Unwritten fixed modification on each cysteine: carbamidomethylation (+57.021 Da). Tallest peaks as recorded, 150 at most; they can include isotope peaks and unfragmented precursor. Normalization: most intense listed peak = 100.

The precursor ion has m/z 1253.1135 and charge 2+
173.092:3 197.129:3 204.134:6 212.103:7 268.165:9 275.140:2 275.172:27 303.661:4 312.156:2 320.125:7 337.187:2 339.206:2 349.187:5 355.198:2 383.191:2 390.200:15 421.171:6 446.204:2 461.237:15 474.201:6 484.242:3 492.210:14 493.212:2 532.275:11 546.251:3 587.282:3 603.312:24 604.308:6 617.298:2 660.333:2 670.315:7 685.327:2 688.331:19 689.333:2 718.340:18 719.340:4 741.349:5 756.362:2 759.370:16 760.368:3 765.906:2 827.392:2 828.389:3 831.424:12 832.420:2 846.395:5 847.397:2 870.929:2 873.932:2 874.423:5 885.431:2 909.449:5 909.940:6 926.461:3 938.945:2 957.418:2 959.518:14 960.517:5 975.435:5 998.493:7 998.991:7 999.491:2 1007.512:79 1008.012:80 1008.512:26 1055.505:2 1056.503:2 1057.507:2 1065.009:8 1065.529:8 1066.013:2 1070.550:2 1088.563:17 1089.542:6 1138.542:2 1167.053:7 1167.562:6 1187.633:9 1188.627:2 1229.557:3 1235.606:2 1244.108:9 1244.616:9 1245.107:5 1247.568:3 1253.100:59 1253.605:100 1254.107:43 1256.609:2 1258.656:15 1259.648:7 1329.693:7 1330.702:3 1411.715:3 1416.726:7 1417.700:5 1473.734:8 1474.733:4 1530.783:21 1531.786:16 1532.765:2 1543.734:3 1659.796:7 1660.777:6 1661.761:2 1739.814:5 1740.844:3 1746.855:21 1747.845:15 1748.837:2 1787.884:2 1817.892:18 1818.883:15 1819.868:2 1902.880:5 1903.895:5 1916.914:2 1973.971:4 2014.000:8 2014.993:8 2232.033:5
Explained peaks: 204.13: y2+; 275.17: y3+; 390.20: y4+; 461.24: y5+; 532.28: y6+; 603.31: y7+; 1088.56: y11+; 1187.63: y12+; 1746.86: y19+; 873.93: y19++; 1817.89: y20+; 909.45: y20++; 2014.00: y22+; 1007.51: y22++; 173.09: b2+; 492.21: b5+; 688.33: b7+; 759.37: b8+; 1660.78: b18+; 1973.97: b21+; 1070.55: y11-H2O+; 998.49: y22-H2O++; 212.10: b3-H2O+; 474.20: b5-H2O+; 670.32: b7-H2O+; 741.35: b8-H2O+; 660.33: a7+; 1244.11: precursor-H2O++; 197.13: internal-PV; 268.17: internal-PVA; 312.16: internal-DPV; 320.13: internal-GFD; 339.21: internal-PVAA; 383.19: internal-DPVA; 421.17: internal-TGFD; 493.21: b5+ isotope; 689.33: b7+ isotope; 760.37: b8+ isotope; 998.99: y22-H2O++ isotope; 999.49: y22-H2O++ 2nd isotope; 1008.01: y22++ isotope; 1008.51: y22++ 2nd isotope; 1188.63: y12+ isotope; 1244.62: precursor-H2O++ isotope; 1245.11: precursor-H2O++ 2nd isotope; 1747.85: y19+ isotope; 1748.84: y19+ 2nd isotope; 1818.88: y20+ isotope; 2014.99: y22+ isotope
Interpretation: ATGFDPVAAEGGSASVDKIEAAADAGK
Est. probability: 98%
Also possible: none in contention
PTMs: none | Elemental formula: C106H169N29O41 | Explained intensity: 52% | From protein: Electron transfer flavoprotein subunit alpha (WJ33_02795, A0A103RU64) | Neutral mass: 2504.212 Da

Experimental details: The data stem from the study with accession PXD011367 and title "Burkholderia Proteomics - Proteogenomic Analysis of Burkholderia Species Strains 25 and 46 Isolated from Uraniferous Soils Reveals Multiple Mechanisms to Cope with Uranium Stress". organism=Burkholderia sp. H5.7(2011). Recorded for this sample: strain: SRS-46; genome: SAMN08567954; material: cells; treatment: uranyl nitrate; dose: 1000 µM uranium; time: 1 day; medium: 4 M medium with 0.04% yeast extract. enzyme=trypsin. These spectra were measured on Q Exactive.